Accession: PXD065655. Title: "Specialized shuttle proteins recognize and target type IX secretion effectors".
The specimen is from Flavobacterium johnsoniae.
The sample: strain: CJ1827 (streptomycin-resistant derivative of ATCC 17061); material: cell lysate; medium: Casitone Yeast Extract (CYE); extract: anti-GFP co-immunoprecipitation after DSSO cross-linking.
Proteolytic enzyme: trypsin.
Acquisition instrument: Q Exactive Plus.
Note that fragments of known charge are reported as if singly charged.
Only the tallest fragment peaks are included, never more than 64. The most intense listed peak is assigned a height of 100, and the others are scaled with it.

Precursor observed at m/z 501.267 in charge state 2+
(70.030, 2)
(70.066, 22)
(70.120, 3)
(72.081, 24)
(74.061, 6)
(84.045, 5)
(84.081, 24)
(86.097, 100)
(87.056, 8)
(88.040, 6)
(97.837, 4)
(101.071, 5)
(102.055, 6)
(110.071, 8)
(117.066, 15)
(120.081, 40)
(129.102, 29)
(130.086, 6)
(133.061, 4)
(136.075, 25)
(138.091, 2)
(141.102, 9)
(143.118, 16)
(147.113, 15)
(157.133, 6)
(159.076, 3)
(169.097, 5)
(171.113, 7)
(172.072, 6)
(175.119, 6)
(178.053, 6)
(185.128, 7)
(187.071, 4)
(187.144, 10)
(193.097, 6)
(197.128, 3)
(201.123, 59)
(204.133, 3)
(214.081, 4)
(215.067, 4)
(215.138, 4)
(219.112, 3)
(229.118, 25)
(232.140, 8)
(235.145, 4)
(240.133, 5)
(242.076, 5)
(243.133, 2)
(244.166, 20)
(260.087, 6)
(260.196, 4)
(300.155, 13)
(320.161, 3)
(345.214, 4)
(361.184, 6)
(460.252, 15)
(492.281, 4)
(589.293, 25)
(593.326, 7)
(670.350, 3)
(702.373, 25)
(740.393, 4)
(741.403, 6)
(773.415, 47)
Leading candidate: DIALEVE[Carbamidomethyl]R
Est. probability: 0.75
Annotation:
- y1 +R, 175.119
- y2 +E[Carbamidomethyl], 361.184
- y3 +V, 460.252
- y4 +E, 589.293
- y5 +L, 702.373
- y6 +A, 773.415
- b2 +DI, 229.118
- b3 +A, 300.155
- a1, 88.040
- a2, 201.123
- internal-IA-CO, 157.133
- internal-IA, 185.128
- internal-LE-CO, 215.138
- internal-LE, 243.133
- V immonium, 72.081
- E-H2O immonium, 84.045
- L/I immonium, 86.097
- E immonium, 102.055